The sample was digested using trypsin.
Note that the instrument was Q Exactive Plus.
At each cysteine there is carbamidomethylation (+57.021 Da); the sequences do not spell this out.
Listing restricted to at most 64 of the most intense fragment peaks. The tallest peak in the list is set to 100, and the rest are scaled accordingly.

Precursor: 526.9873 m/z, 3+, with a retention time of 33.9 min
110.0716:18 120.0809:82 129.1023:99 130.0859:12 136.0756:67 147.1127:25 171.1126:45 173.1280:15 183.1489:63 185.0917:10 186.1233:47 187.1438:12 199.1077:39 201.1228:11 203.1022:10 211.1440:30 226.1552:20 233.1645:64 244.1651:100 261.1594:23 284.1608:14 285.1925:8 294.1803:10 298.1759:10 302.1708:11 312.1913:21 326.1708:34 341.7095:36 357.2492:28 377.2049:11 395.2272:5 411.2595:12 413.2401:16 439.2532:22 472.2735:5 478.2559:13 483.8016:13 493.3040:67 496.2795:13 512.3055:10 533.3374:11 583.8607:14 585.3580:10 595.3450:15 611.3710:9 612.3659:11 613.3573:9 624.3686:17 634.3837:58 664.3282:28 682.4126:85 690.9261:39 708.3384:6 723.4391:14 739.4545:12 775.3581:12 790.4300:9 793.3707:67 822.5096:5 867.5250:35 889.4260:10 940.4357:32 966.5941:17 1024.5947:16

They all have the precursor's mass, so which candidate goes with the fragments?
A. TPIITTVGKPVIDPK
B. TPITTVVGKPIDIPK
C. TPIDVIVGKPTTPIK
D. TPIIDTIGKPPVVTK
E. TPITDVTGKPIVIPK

Answer: B, TPITTVVGKPIDIPK. Tally of matched b and y ions: 8 for A, 19 for B, 7 for C, 6 for D and 10 for E.

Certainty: 99%
Ion assignments: 129.1023 (y1-H2O), 130.0859 (y1-NH3), 147.1127 (y1), 171.1126 (a2), 199.1077 (b2), 226.1552 (y2-H2O), 244.1651 (y2), 284.1608 (int(TTV-H2O)), 285.1925 (int(VGK)), 294.1803 (b3-H2O), 302.1708 (int(TTV)), 312.1913 (b3), 326.1708 (int(PID)), 341.7095 (y6++), 357.2492 (y3), 395.2272 (b4-H2O), 413.2401 (b4), 439.2532 (int(PIDI)), 472.2735 (y4), 483.8016 (y9++), 493.3040 (y14+++), 496.2795 (b5-H2O), 512.3055 (int(PITTV)), 533.3374 (y10++), 583.8607 (y11++), 585.3580 (y5), 595.3450 (b6-H2O), 611.3710 (int(PITTVV)), 613.3573 (b6), 634.3837 (y12++), 682.4126 (y6), 690.9261 (y13++), 739.4545 (y14++), 867.5250 (y8), 966.5941 (y9)